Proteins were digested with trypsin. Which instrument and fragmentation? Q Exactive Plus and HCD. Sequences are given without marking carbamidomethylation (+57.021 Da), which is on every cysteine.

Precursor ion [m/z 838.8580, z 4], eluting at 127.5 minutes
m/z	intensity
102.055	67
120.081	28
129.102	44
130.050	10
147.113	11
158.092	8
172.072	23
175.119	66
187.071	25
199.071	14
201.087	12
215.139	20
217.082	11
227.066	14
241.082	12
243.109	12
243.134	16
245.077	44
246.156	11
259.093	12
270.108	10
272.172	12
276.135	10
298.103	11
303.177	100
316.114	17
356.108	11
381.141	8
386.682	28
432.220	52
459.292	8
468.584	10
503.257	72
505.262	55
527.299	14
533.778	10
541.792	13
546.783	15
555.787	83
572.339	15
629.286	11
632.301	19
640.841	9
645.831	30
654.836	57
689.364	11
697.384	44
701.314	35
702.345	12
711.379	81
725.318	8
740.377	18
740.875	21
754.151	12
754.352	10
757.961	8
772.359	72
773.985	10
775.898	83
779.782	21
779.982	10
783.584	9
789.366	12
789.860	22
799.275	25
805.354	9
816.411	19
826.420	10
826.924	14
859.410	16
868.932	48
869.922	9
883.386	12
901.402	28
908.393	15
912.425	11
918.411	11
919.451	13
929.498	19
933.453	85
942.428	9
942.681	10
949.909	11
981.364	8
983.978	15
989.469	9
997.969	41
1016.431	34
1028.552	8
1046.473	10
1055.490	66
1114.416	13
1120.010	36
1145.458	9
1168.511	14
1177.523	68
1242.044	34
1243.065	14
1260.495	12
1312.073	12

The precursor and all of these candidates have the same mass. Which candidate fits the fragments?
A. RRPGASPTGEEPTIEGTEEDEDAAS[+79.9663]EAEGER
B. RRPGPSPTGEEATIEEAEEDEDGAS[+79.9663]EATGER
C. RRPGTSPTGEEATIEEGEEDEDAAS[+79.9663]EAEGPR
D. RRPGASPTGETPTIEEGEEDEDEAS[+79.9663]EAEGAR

Option D.

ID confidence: confident, 99%
Peak annotations: 102.055 imm. E | 158.092 y1-NH3+ | 175.119 y1+ | 187.071 internal-GE | 201.087 internal-EA | 215.139 internal-TI | 217.082 internal-ED-CO | 227.066 internal-ED-H2O | 241.082 internal-EE-H2O | 243.134 internal-IE | 245.077 internal-ED | 246.156 y2+ | 259.093 internal-EE | 298.103 internal-EEG-H2O | 303.177 y3+ | 316.114 internal-EEG | 386.682 y8-H3PO4++ | 432.220 y4+ | 503.257 y5+ | 505.262 b10++ | 546.783 b11-H2O++ | 555.787 b11++ | 632.301 y6+ | 645.831 b13-H2O++ | 654.836 b13++ | 711.379 b14++ | 772.359 y8-H3PO4+ | 775.898 b15++ | 868.932 b17++ | 901.402 y9-H3PO4+ | 933.453 b18++ | 981.364 y9-H2O+ | 989.469 b19-NH3++ | 997.969 b19++ | 1016.431 y10-H3PO4+ | 1055.490 b20++ | 1120.010 b21++ | 1168.511 b22-H2O++ | 1177.523 b22++ | 1242.044 b23++ | 1260.495 y12-H3PO4+ | 1312.073 b25-H3PO4++